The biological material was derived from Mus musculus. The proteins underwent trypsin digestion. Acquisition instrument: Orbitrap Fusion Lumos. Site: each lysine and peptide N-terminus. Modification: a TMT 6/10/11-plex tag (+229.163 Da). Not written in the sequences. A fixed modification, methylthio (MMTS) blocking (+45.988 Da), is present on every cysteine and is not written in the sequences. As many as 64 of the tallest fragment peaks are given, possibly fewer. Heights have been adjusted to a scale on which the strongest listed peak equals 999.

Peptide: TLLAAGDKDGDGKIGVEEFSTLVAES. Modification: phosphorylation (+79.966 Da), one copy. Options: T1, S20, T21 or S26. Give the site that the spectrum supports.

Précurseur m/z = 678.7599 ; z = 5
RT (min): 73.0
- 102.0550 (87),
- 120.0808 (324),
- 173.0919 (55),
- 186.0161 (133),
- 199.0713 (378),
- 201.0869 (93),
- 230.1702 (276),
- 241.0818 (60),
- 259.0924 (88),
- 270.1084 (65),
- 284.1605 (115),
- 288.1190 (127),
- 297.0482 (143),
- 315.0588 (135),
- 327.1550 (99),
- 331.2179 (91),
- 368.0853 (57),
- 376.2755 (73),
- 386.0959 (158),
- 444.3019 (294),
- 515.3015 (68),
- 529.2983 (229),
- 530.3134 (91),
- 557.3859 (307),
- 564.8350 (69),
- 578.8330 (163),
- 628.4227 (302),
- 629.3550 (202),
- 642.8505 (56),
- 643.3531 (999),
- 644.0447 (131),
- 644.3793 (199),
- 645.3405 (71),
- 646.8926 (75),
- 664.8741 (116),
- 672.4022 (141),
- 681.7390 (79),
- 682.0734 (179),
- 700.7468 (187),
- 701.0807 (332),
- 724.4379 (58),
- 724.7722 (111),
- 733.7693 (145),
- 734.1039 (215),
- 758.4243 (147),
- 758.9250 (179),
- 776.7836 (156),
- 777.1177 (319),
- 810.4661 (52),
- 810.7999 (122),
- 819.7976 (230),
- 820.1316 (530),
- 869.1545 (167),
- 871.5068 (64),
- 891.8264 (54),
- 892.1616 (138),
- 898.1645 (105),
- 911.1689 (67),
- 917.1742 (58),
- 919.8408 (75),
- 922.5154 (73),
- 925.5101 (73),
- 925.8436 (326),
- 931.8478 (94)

Supporting ion data: y1 at 186.0161, y2 at 315.0588 and y3 at 386.0959. Fit: S26, not T21. The evidence from y1 at 186.0161, y2 at 315.0588 and y3 at 386.0959 fits S26 and not S20. Ion(s) b2 at 444.3019, b3 at 557.3859 and b4 at 628.4227: match for S26, no match for T1. Modification site S26, peptide TLLAAGDKDGDGKIGVEEFSTLVAES(+79.97).

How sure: near certain, 98%
Identified fragments:
mz,ion
186.0161,y1
315.0588,y2
386.0959,y3
331.2179,b1
444.3019,b2
557.3859,b3
628.4227,b4
871.5068,b7
672.4022,b9++
758.4243,b11++
644.0447,b13+++
681.7390,b14+++
700.7468,b15+++
733.7693,b16+++
776.7836,b17+++
819.7976,b18+++
297.0482,y2-H2O
288.1190,y3-H3PO4
368.0853,y3-H2O
530.3134,GDK internal
645.3405,GDKD internal
102.0550,imm(E)
120.0808,imm(F)
230.1702,intact tag
644.3793,b13+++ M+1
682.0734,b14+++ M+1
701.0807,b15+++ M+1
734.1039,b16+++ M+1
758.9250,b11++ M+1
777.1177,b17+++ M+1
820.1316,b18+++ M+1